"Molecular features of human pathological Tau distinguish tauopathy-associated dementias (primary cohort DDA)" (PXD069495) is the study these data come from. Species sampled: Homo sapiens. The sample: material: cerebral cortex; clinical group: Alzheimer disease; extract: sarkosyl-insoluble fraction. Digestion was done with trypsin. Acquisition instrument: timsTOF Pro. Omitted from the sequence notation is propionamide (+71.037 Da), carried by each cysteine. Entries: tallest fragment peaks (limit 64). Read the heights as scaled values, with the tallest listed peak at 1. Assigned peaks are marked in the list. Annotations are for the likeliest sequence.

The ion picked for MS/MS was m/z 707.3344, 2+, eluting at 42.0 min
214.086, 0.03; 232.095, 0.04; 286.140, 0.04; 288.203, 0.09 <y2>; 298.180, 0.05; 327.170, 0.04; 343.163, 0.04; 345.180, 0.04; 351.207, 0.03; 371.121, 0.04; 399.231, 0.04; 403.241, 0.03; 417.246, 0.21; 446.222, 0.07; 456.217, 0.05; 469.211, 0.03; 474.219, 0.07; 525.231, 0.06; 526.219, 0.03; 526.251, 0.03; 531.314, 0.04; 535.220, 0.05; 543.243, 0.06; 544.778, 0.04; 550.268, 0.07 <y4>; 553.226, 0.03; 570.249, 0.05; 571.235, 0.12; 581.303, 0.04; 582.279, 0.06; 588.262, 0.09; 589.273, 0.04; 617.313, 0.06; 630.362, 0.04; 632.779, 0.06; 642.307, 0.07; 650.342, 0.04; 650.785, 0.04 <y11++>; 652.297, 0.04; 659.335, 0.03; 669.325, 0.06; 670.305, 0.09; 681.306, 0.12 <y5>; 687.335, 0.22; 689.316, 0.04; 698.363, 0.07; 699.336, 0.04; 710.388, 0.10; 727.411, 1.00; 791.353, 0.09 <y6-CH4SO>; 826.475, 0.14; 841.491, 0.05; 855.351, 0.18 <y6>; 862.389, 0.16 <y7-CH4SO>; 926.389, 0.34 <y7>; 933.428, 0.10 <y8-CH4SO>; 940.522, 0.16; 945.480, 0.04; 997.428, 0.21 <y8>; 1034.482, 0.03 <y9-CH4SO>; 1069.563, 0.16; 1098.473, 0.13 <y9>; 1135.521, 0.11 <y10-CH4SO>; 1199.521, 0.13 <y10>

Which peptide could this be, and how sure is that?
ITTTAACMM[Oxidation]DLR (strong)
Further peaks fit a co-eluting peptide: SGSLENVPNVGVNK, 2+, precursor 707.37. Ions: 345.180 b4, 417.246 y4, 474.219 b5, 588.262 b6, 687.335 b7, 727.411 y7, 826.475 y8, 940.522 y9, 1069.563 y10